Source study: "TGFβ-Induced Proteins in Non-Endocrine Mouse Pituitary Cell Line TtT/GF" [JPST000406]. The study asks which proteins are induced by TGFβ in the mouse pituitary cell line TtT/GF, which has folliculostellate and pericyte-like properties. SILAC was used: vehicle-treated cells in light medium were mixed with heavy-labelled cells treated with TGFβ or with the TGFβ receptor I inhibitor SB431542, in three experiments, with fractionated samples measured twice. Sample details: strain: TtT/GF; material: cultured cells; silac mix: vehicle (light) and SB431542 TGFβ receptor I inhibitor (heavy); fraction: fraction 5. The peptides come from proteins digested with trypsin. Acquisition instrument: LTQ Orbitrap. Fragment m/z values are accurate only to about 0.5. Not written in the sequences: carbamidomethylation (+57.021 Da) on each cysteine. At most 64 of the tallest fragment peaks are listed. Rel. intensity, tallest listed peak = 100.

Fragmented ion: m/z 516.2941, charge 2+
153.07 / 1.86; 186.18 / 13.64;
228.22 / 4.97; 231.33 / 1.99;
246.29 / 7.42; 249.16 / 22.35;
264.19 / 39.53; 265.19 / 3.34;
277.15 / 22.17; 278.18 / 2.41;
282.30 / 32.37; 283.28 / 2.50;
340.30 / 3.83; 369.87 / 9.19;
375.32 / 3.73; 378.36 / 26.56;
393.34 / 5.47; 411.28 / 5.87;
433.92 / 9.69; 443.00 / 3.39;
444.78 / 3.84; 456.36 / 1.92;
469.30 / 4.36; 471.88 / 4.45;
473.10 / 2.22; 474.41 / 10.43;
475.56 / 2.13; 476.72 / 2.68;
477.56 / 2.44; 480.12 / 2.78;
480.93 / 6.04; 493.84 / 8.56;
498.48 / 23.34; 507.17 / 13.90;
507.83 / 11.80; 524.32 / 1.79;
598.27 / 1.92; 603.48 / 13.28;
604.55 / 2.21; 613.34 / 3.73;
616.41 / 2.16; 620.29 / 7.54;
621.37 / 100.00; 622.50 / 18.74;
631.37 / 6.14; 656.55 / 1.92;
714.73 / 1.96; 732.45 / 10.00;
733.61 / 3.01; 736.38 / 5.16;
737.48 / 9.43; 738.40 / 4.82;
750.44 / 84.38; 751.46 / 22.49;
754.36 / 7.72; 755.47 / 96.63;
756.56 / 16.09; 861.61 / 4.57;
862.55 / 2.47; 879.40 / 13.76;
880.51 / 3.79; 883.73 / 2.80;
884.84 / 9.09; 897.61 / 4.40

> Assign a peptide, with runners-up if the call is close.
FEK[+6.0201]PLEEK[+6.0201] (0.99)

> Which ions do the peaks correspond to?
{"153.07": "y1", "282.30": "y2", "524.32": "y4", "621.37": "y5", "755.47": "y6", "378.36": "y6^2", "277.15": "b2", "750.44": "b6", "879.40": "b7", "264.19": "y2-18", "737.48": "y6-18", "433.92": "y7-18^2", "732.45": "b6-18", "861.61": "b7-18", "249.16": "a2", "507.17": "parent-18^2", "622.50": "y5 isotope", "733.61": "b6-18 isotope", "751.46": "b6 isotope", "756.56": "y6 isotope", "880.51": "b7 isotope"}

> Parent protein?
SERPINE1 mRNA-binding protein 1 (Serbp1, Q9CY58), residues 138 to 145.

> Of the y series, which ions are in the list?
y1, y2, y4, y5 and y6.

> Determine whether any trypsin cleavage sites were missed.
None present.